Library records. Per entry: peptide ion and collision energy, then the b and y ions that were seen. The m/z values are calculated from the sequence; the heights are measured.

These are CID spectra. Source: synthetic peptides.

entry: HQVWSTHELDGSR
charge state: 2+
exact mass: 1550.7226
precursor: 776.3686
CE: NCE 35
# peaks
1414.671:10.1 y12
1377.618:2.9 b12
1290.586:2.9 b11
1286.612:100.0 y11
1233.565:55.1 b10
1187.544:68.1 y10
1118.538:8.7 b9
1005.454:13.0 b8
1001.465:53.6 y9
914.433:26.1 y8
876.411:8.7 b7
813.385:17.4 y7
739.352:8.7 b6
707.839:47.8 y12^2
689.313:11.6 b12^2
676.326:24.6 y6
643.810:5.8 y11^2
638.305:7.2 b5
617.286:7.2 b10^2
594.276:29.0 y10^2
559.773:1.4 b9^2
551.273:13.0 b4
547.283:23.2 y5
503.230:7.2 b8^2
501.236:13.0 y9^2
457.720:2.9 y8^2
438.709:7.2 b7^2
434.199:5.8 y4
370.180:8.7 b6^2
365.193:13.0 b3
338.667:4.3 y6^2
319.172:53.6 y3
266.125:18.8 b2
262.151:4.3 y2
//

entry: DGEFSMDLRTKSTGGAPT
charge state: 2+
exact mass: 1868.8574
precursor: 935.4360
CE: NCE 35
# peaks
1653.754:27.0 b16
1582.717:3.0 b15
1568.774:1.0 y15
1525.695:2.0 b14
1468.674:5.0 b13
1421.705:6.0 y14
1367.626:6.0 b12
1334.673:6.0 y13
1280.594:26.0 b11
1203.633:11.0 y12
1152.499:9.0 b10
1088.606:36.0 y11
1051.451:21.0 b9
975.522:11.0 y10
895.350:6.0 b8
877.923:100.0 y17^2
875.907:7.0 b17^2
849.412:4.0 y16^2
827.380:22.0 b16^2
819.421:8.0 y9
791.862:2.0 b15^2
784.891:21.0 y15^2
782.266:8.0 b7
763.351:3.0 b14^2
734.840:2.0 b13^2
718.373:4.0 y8
711.356:7.0 y14^2
684.317:2.0 b12^2
667.840:6.0 y13^2
667.239:2.0 b6
640.801:1.0 b11^2
590.278:4.0 y7
544.807:2.0 y11^2
536.199:3.0 b5
503.246:2.0 y6
449.167:3.0 b4
402.198:1.0 y5
302.098:4.0 b3
//

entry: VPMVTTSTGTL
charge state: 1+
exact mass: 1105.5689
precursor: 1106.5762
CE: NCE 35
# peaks
1007.508:19.6 y10
975.482:100.0 b10
910.455:5.9 y9
874.434:43.1 b9
817.412:29.4 b8
779.415:17.7 y8
716.365:21.6 b7
680.346:78.4 y7
629.333:35.3 b6
579.298:19.6 y6
528.285:35.3 b5
478.251:5.9 y5
427.237:11.8 b4
391.219:3.9 y4
328.169:17.7 b3
//

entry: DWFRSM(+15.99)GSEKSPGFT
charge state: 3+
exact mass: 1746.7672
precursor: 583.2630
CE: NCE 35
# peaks
1112.447:2.0 b9
909.431:2.0 y9
839.350:2.0 b6
814.862:100.0 b14^2
765.378:7.0 y7
741.328:20.0 b13^2
723.838:84.0 y13^2
712.817:1.0 b12^2
692.315:4.0 b5
664.290:12.0 b11^2
650.304:8.0 y12^2
636.335:4.0 y6
620.774:1.0 b10^2
605.283:2.0 b4
556.727:19.0 b9^2
528.737:3.0 y10^2
508.240:2.0 y5
492.206:8.0 b8^2
455.219:1.0 y9^2
449.182:4.0 b3
421.208:3.0 y4
420.179:3.0 b6^2
346.661:3.0 b5^2
303.145:2.0 b4^2
302.114:14.0 b2
267.134:2.0 y2
//

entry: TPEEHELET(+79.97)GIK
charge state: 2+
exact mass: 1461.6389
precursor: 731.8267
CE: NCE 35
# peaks
1316.541:11.0 b11
1264.546:6.0 y10
1203.457:1.0 b10
1146.435:2.0 b9
1135.503:11.0 y9
1006.461:23.0 y8
965.421:21.0 b8
869.402:6.0 y7
836.378:14.0 b7
740.359:5.0 y6
723.294:100.0 b6
681.303:24.0 y11^2
658.774:7.0 b11^2
632.776:50.0 y10^2
627.275:3.0 y5
602.232:5.0 b10^2
594.252:16.0 b5
573.721:2.0 b9^2
568.255:6.0 y9^2
503.734:3.0 y8^2
498.232:14.0 y4
483.214:3.0 b8^2
457.193:22.0 b4
418.693:4.0 b7^2
370.683:3.0 y6^2
362.151:1.0 b6^2
328.150:10.0 b3
317.218:31.0 y3
260.197:2.0 y2
//

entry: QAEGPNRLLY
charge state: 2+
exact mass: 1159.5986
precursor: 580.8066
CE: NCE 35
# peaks
979.532:7.0 b9
961.510:11.0 y8
866.448:14.0 b8
832.468:19.0 y7
775.446:8.0 y6
753.364:3.0 b7
564.350:3.0 y4
490.270:100.0 b9^2
481.259:27.0 y8^2
433.728:11.0 b8^2
416.737:6.0 y7^2
408.249:3.0 y3
388.227:2.0 y6^2
386.167:2.0 b4
377.186:3.0 b7^2
329.146:6.0 b3
295.165:14.0 y2
200.103:4.0 b2
182.081:12.0 y1
//

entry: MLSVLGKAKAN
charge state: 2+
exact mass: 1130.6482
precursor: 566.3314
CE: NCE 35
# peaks
1000.615:10.0 y10
999.602:16.0 b10
928.565:21.0 b9
887.531:49.0 y9
800.470:28.0 b8
729.433:6.0 b7
701.430:76.0 y7
601.338:3.0 b6
588.346:100.0 y6
544.316:26.0 b5
531.325:17.0 y5
500.811:70.0 y10^2
464.786:10.0 b9^2
444.269:72.0 y9^2
431.232:13.0 b4
403.230:21.0 y4
400.753:7.0 y8^2
351.219:10.0 y7^2
332.164:20.0 b3
245.132:21.0 b2
204.098:6.0 y2
//

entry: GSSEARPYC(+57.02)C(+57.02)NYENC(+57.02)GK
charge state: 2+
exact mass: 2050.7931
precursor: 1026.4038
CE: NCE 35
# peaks
1905.695:5.0 b16
1848.673:9.0 b15
1820.715:2.0 y14
1688.643:16.0 b14
1574.600:35.0 b13
1464.534:57.0 y11
1445.557:22.0 b12
1367.481:5.0 y10
1282.494:13.0 b11
1204.418:11.0 y9
1168.451:14.0 b10
1044.387:7.0 y8
1008.420:100.0 b9
997.893:1.0 y16^2
954.377:7.0 y15^2
953.351:7.0 b16^2
924.840:7.0 b15^2
884.357:6.0 y7
848.390:21.0 b8
846.340:4.0 y13^2
844.825:3.0 b14^2
810.821:3.0 y12^2
787.804:2.0 b13^2
770.314:6.0 y6
732.771:1.0 y11^2
723.282:2.0 b12^2
685.326:5.0 b7
607.250:9.0 y5
602.713:2.0 y9^2
588.274:39.0 b6
478.208:12.0 y4
432.173:1.0 b5
364.165:3.0 y3
//

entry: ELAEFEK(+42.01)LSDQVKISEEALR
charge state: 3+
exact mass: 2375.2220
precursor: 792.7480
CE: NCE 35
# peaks
1431.700:3.0 b12
1101.562:2.0 b19^2
1089.546:3.0 b9
1067.555:56.0 y18^2
1045.020:2.0 b18^2
1032.036:40.0 y17^2
1002.514:5.0 b8
967.515:100.0 y16^2
945.536:2.0 y8
893.981:71.0 y15^2
889.430:3.0 b7
880.459:2.0 b15^2
836.943:4.0 b14^2
829.460:55.0 y14^2
817.441:9.0 y7
744.407:51.0 y13^2
719.325:4.0 b6
716.354:1.0 b12^2
704.357:19.0 y6
687.865:43.0 y12^2
644.349:27.0 y11^2
617.325:7.0 y5
590.282:2.0 b5
586.835:7.0 y10^2
545.277:1.0 b9^2
522.806:6.0 y9^2
488.283:5.0 y4
473.272:19.0 y8^2
443.214:2.0 b4
359.240:2.0 y3
314.171:2.0 b3
243.134:2.0 b2
//

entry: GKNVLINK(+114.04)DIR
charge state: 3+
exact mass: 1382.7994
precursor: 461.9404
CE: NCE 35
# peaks
985.579:2.0 y7
872.495:4.0 y6
759.411:20.0 y5
739.446:4.0 b7
645.368:12.0 y4
625.403:34.0 b6
605.351:4.0 b10^2
599.849:25.0 y9^2
548.809:85.0 b9^2
542.827:9.0 y8^2
512.319:29.0 b5
493.293:13.0 y7^2
491.296:4.0 b8^2
436.751:45.0 y6^2
403.230:27.0 y3
399.235:11.0 b4
380.209:41.0 y5^2
323.188:9.0 y4^2
313.205:2.0 b6^2
300.167:3.0 b3
288.203:100.0 y2
256.663:2.0 b5^2
186.124:10.0 b2
175.119:7.0 y1
//

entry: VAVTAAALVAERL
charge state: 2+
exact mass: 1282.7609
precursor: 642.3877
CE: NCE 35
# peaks
1152.674:1.0 b12
1113.663:1.0 y11
1014.594:3.0 y10
996.572:5.0 b11
913.547:2.0 y9
867.530:12.0 b10
842.509:7.0 y8
796.493:15.0 b9
771.472:7.0 y7
700.435:8.0 y6
697.424:13.0 b8
587.351:13.0 y5
584.340:6.0 b7
576.840:100.0 b12^2
557.335:2.0 y11^2
513.303:4.0 b6
488.283:18.0 y4
442.266:4.0 b5
417.246:13.0 y3
288.203:3.0 y2
//

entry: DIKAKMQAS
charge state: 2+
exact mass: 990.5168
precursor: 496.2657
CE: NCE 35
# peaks
815.444:2.0 b7
763.413:19.0 y7
687.386:2.0 b6
635.318:40.0 y6
564.281:8.0 y5
556.345:3.0 b5
443.744:11.0 b8^2
438.752:100.0 y8^2
436.186:4.0 y4
428.250:7.0 b4
408.226:2.0 b7^2
382.210:61.0 y7^2
357.213:2.0 b3
305.146:1.0 y3
229.118:6.0 b2
177.087:1.0 y2
//